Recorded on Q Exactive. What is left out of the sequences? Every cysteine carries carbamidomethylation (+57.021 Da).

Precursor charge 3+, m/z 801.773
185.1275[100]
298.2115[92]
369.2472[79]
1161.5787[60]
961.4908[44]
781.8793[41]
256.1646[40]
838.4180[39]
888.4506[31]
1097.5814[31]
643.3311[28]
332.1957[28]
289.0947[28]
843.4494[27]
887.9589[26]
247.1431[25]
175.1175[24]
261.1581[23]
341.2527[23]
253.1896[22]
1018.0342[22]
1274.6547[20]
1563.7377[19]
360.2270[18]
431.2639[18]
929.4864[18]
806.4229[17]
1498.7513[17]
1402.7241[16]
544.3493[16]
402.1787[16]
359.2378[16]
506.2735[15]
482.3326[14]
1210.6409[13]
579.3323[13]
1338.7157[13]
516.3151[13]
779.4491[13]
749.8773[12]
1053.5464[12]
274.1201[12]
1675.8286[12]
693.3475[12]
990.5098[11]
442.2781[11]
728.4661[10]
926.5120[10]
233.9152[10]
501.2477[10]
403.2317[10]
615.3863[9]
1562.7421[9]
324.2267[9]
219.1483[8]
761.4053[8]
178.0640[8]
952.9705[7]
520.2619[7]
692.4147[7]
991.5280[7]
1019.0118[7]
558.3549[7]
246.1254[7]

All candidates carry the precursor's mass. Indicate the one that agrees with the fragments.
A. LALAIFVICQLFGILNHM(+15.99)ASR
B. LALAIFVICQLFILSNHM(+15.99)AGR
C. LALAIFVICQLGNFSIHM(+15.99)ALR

The answer is C. The matched b and y ions number 17 for A, 17 for B and 22 for C.

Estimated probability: 0.99
Fragment annotation:
175.1175  y1
185.1275  b2
219.1483  internal FV-28
246.1254  internal IC-28
247.1431  internal FV
256.1646  internal ALA
261.1581  internal IF
274.1201  internal IC
289.0947  internal CQ
298.2115  b3
332.1957  internal AIF
341.2527  a4
359.2378  y3
360.2270  internal IFV
369.2472  b4
402.1787  internal ICQ
431.2639  internal AIFV
442.2781  y4-64
482.3326  b5
501.2477  internal VICQ
506.2735  y4
520.2619  internal FVIC
579.3323  y5-64
643.3311  y5
692.4147  y6-64
693.3475  y12-17^2
728.4661  b7
749.8773  y13-64^2
779.4491  y7-64
781.8793  y13^2
806.4229  y14-64^2
838.4180  y14^2
843.4494  y7
887.9589  y15^2
888.4506  y15^2 iso1
926.5120  y8-64
929.4864  y16-64^2
952.9705  y16-17^2
961.4908  y16^2
990.5098  y8
991.5280  y8 iso1
1018.0342  y17^2
1053.5464  y18^2
1097.5814  y10-64
1161.5787  y10
1274.6547  y11
1338.7157  y12-64
1402.7241  y12
1498.7513  y13-64
1562.7421  y13
1675.8286  y14